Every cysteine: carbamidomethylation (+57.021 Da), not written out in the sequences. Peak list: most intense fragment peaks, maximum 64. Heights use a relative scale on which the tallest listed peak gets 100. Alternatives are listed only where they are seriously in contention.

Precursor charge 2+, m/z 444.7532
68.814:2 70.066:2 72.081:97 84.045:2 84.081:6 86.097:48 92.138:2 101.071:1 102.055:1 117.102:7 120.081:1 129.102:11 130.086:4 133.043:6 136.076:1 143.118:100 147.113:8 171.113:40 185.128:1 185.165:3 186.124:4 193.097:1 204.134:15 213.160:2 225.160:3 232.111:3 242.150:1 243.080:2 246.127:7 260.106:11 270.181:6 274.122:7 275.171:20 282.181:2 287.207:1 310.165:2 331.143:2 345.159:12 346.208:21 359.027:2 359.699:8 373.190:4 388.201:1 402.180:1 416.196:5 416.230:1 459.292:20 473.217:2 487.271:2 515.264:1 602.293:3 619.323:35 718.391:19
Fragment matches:
immonium V	72.081
immonium K-17	84.081
immonium L/I	86.097
y1-18	129.102
y1-17	130.086
immonium C(cam)	133.043
a2	143.118
y1	147.113
b2	171.113
int LA	185.128
int LV-28	185.165
y2-18	186.124
y2	204.134
int LV	213.160
int VC-28	232.111
int CL-28	246.127
int VC	260.106
b3	270.181
int CL	274.122
y3	275.171
y6^2	310.165
int CLA	345.159
y4	346.208
y7^2	359.699
int LVC	373.190
int CLAA	416.196
y5	459.292
y6-17	602.293
y6	619.323
y7	718.391
Best candidate: GLVCLAAGK
Chance of being right: 0.99
Other contenders: none close
PTMs: only the fixed ones
Molecular formula: C38H69N11O11S
Calculated monoisotopic mass: 887.4899 Da
Precursor error: +2.2 ppm
Share of listed intensity explained: 93%
Protein match: 4-aminobutyrate aminotransferase (COPRO5265_1072, B5Y9D6)
Position in protein: 400-408
Observed mass: 887.492 Da
Residues whose order the peaks leave open: G1-L2

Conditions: Conditions of this sample: organism: SEM1b microbial consortium (Ruminiclostridium thermocellum, Coprothermobacter proteolyticus, Methanothermobacter thermautotrophicus and others); material: cells from culture; medium: spruce cellulose medium; time: 23 h. Protease used: trypsin. For these measurements the instrument was Q Exactive and fragmentation was done by HCD.